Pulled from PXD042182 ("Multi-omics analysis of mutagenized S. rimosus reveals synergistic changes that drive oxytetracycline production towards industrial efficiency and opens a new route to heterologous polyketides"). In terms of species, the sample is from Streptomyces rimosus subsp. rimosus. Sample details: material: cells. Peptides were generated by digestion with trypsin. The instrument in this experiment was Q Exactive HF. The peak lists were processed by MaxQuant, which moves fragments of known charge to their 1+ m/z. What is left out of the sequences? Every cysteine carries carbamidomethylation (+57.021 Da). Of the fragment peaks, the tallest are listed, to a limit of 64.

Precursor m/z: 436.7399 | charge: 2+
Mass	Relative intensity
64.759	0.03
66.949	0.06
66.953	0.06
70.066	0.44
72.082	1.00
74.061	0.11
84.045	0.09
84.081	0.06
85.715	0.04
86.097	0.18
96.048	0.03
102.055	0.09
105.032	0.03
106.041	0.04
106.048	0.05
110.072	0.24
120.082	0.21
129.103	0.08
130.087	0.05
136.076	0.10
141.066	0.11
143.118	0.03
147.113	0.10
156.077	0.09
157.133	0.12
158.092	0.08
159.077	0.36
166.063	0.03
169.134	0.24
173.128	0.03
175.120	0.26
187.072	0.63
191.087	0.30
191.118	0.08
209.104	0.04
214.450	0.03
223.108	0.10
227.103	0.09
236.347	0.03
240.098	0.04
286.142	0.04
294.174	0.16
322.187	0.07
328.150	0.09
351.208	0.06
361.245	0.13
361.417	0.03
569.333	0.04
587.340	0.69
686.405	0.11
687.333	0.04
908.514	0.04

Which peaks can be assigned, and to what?
V immonium at 72.08, y5 at 587.34, b2 at 187.07, P immonium at 70.07, a2 at 159.08, L/I immonium at 86.10, y5^2 at 294.17, y3 at 361.25, y6 at 686.41, T immonium at 74.06, y1 at 147.11, int(PET) at 328.15, E immonium at 102.06, E-H2O immonium at 84.05, int(PE) at 227.10, y1-H2O at 129.10, K-NH3 immonium at 84.08, y1-NH3 at 130.09, y5-H2O at 569.33, b3 at 286.14

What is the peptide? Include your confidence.
GEVPETLK
Assignment confidence: 90%

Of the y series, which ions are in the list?
y1, y3, y5 and y6.

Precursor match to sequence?
Theoretical m/z 436.7398; mass error +0.2 ppm.

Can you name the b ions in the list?
b2 and b3.